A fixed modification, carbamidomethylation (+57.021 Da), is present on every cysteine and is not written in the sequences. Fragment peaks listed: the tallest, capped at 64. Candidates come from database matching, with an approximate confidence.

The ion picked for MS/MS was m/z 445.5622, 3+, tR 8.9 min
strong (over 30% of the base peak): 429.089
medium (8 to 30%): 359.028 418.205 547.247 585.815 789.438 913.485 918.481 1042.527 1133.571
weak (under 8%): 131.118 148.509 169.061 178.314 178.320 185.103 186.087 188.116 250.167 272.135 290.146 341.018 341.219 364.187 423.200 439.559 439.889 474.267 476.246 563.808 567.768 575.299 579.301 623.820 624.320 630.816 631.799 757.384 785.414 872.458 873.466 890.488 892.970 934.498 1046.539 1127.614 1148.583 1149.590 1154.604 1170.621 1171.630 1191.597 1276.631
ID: QGSQELPREKY (prob. 0.99)
Modified residues: none
Molecular formula: C57H91N17O20
Calculated mass: 1333.6626 Da
Explained intensity: 50%
Bond coverage: 8 of 10
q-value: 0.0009
Order not shown by the fragments: Q1-G2, L6-P7
Peak identities: 934.50 is y7, 1149.59 is y9 +SQ, 575.30 is y9²⁺, 423.20 is z3 +EKY, 579.30 is z4 +R, 789.44 is z6 +LP, 918.48 is z7 +E, 1046.54 is z8 +Q, 1133.57 is z9 +S, 186.09 is b2 +QG, 290.15 is c3 +QGS, 418.21 is c4 +Q, 547.25 is c5 +E, 757.38 is c7 +LP, 913.49 is c8 +R, 1042.53 is c9 +E, 1170.62 is c10 +K, 585.82 is c10²⁺, 1191.60 is z10+H, 169.06 is b2-NH3, 439.56 is prec-H2O³⁺, 439.89 is prec-NH3³⁺

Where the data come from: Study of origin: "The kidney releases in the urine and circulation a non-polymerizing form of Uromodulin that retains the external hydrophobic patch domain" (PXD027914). Taxon: Homo sapiens. Sample conditions: method: Orbitrap Fusion Lumos, chymotrypsin digest, EThcD. Digest: chymotrypsin. Acquired with EThcD fragmentation.